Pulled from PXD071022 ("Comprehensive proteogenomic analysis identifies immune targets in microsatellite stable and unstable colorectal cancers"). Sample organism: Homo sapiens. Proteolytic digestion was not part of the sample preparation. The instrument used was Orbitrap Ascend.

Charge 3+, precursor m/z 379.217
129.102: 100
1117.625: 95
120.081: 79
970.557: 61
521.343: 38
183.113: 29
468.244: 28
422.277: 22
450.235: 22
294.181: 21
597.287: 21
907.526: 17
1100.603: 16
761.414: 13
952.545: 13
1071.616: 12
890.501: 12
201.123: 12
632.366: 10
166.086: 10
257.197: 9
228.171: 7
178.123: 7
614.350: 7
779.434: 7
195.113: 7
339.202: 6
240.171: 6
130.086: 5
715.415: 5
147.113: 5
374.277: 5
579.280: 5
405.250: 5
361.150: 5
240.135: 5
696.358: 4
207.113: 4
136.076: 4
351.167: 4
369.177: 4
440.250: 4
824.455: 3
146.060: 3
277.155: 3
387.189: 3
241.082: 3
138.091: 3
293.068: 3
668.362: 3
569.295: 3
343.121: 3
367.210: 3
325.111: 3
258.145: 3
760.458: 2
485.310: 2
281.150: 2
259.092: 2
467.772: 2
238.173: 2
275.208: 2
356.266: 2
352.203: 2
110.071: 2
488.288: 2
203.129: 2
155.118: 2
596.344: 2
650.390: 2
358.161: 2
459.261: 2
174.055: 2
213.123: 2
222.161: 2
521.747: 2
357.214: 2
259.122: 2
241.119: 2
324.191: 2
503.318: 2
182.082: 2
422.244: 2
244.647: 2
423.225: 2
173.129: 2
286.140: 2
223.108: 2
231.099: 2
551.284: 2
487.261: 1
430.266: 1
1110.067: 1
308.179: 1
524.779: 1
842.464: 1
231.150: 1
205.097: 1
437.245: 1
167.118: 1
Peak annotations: 120.08 -> immonium F, 166.09 -> y(1), 201.12 -> a(2), 203.13 -> y(3)-NH3^2, 228.17 -> internal-VK, 231.10 -> internal-EE-CO, 240.14 -> internal-KE-H2O, 241.08 -> internal-EE-H2O, 257.20 -> internal-KK, 258.15 -> internal-KE, 259.09 -> internal-EE, 277.16 -> y(2)-NH3, 294.18 -> y(2), 339.20 -> b(3)-H2O, 356.27 -> internal-VKK, 357.21 -> b(3), 358.16 -> internal-EEV, 369.18 -> internal-KEE-H2O, 387.19 -> internal-KEE, 405.25 -> y(3)-NH3, 422.28 -> y(3), 468.24 -> b(4)-H2O, 485.31 -> internal-EVKK, 521.34 -> y(4), 597.29 -> b(5)-H2O, 650.39 -> y(5), 696.36 -> b(6)-H2O, 761.41 -> y(6)-H2O, 779.43 -> y(6), 824.46 -> b(7)-H2O, 842.46 -> b(7), 890.50 -> y(7)-NH3, 907.53 -> y(7), 952.55 -> b(8)-H2O, 970.56 -> b(8)
Proposed peptides: {"EVKEEVKKF": "secure, 99%"}
Calculated mass: 1134.6285 Da; Intensity explained: 49%; Cleavages seen: 7 of 8; From protein: Probable ATP-dependent RNA helicase DDX46 (DDX46, Q7L014); Precursor neutral mass: 1134.629 Da; Residues the ladder does not order: E1-V2